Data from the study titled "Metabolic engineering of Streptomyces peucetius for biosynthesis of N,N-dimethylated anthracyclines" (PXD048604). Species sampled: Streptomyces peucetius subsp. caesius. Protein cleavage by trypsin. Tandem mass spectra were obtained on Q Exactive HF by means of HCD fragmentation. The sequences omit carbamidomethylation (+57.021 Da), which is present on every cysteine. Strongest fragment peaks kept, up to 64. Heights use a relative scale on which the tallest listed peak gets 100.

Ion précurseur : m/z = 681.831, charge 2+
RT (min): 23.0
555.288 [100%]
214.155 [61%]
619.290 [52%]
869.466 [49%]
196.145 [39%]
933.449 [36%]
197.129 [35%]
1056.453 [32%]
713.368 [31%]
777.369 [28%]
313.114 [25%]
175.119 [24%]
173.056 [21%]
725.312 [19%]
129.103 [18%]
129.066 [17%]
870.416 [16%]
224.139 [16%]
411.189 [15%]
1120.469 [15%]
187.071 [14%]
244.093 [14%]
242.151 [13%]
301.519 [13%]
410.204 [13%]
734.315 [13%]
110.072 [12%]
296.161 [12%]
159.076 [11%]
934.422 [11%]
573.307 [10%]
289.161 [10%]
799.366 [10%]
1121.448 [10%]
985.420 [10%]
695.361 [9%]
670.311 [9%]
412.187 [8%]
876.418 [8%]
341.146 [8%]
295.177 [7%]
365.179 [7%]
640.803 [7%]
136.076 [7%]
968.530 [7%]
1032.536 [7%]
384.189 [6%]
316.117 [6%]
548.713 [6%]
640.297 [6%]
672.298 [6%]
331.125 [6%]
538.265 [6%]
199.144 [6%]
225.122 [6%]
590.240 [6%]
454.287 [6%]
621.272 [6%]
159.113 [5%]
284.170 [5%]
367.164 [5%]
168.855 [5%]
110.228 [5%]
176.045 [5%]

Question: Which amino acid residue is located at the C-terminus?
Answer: Arginine, written R.

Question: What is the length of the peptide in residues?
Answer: It has 14 residues.

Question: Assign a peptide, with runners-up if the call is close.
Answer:
1. DGASVGVGM(ox)GQVNR (strong)

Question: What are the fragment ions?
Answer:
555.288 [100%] unassigned
214.155 [61%] unassigned
619.290 [52%] unassigned
869.466 [49%] unassigned
196.145 [39%] unassigned
933.449 [36%] y9+
197.129 [35%] unassigned
1056.453 [32%] unassigned
713.368 [31%] y7-CH4SO+
777.369 [28%] y7+
313.114 [25%] b4-H2O+
175.119 [24%] y1+
173.056 [21%] b2+
725.312 [19%] unassigned
129.103 [18%] unassigned
129.066 [17%] unassigned
870.416 [16%] unassigned
224.139 [16%] unassigned
411.189 [15%] unassigned
1120.469 [15%] unassigned
187.071 [14%] unassigned
244.093 [14%] b3+
242.151 [13%] unassigned
301.519 [13%] unassigned
410.204 [13%] unassigned
734.315 [13%] unassigned
110.072 [12%] unassigned
296.161 [12%] unassigned
159.076 [11%] unassigned
934.422 [11%] unassigned
573.307 [10%] y5+
289.161 [10%] y2+
799.366 [10%] unassigned
1121.448 [10%] unassigned
985.420 [10%] unassigned
695.361 [9%] unassigned
670.311 [9%] unassigned
412.187 [8%] b5-H2O+
876.418 [8%] unassigned
341.146 [8%] unassigned
295.177 [7%] unassigned
365.179 [7%] unassigned
640.803 [7%] unassigned
136.076 [7%] unassigned
968.530 [7%] y10-CH4SO+
1032.536 [7%] y10+
384.189 [6%] unassigned
316.117 [6%] unassigned
548.713 [6%] unassigned
640.297 [6%] unassigned
672.298 [6%] unassigned
331.125 [6%] b4+
538.265 [6%] unassigned
199.144 [6%] unassigned
225.122 [6%] unassigned
590.240 [6%] unassigned
454.287 [6%] unassigned
621.272 [6%] unassigned
159.113 [5%] unassigned
284.170 [5%] unassigned
367.164 [5%] unassigned
168.855 [5%] unassigned
110.228 [5%] unassigned
176.045 [5%] unassigned

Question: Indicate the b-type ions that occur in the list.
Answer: b2, b3 and b4.